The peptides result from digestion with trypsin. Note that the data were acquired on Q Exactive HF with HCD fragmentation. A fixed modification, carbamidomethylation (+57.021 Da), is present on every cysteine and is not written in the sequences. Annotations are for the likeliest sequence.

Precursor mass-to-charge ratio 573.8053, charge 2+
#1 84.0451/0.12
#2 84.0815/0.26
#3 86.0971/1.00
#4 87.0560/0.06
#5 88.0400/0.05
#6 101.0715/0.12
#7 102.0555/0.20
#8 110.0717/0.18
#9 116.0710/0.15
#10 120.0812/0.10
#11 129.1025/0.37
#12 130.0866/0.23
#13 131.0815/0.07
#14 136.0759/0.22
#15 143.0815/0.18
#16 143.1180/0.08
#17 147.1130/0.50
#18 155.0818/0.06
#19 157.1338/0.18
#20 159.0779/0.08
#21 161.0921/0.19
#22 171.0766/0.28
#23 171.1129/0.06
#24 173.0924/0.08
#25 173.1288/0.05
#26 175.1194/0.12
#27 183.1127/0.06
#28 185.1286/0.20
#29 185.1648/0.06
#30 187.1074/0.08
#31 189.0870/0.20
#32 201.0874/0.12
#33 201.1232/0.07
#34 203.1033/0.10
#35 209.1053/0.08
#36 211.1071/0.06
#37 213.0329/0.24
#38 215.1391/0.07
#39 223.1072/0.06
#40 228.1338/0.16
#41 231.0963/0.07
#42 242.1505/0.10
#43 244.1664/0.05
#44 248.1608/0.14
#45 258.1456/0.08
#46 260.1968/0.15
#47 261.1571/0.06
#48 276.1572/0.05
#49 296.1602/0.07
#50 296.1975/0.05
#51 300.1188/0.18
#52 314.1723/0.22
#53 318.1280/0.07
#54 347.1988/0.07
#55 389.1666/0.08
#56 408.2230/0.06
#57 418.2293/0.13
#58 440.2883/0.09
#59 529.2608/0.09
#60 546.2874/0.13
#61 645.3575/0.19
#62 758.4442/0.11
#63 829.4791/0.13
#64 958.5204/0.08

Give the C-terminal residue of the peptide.
Lysine (K)

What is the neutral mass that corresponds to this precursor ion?
The m/z less the proton mass (1.00728), all multiplied by 2, is 1145.596 Da.

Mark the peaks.
L/I immonium 86.0971 | y1 147.1130 | y1-H2O 129.1025 | b2-H2O 171.0766 | K-NH3 immonium 84.0815 | y1-NH3 130.0866 | internal EAL 314.1723 | E immonium 102.0555 | internal AL 185.1286 | b2 189.0870 | a2 161.0921 | y6 645.3575 | b3-H2O 300.1188 | internal AL-CO 157.1338 | internal AA 143.0815 | internal VQ 228.1338 | y4 418.2293 | y5 546.2874 | y8 829.4791 | Q immonium 101.0715 | internal EA 201.0874 | E-H2O immonium 84.0451 | y7 758.4442 | internal TE-CO 203.1033 | y5-NH3 529.2608 | b4 389.1666 | internal EA-CO 173.0924 | y2-H2O 258.1456 | y9 958.5204 | internal TE 231.0963 | internal EAL-H2O 296.1602 | b3 318.1280 | y2 276.1572

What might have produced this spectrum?
1. STEALVQAAEK, 99%

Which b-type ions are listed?
b2, b3 and b4.

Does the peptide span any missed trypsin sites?
No, none.

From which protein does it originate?
J domain-containing protein (dnj-30, Q95Y44, Caenorhabditis elegans), residues 175 to 185.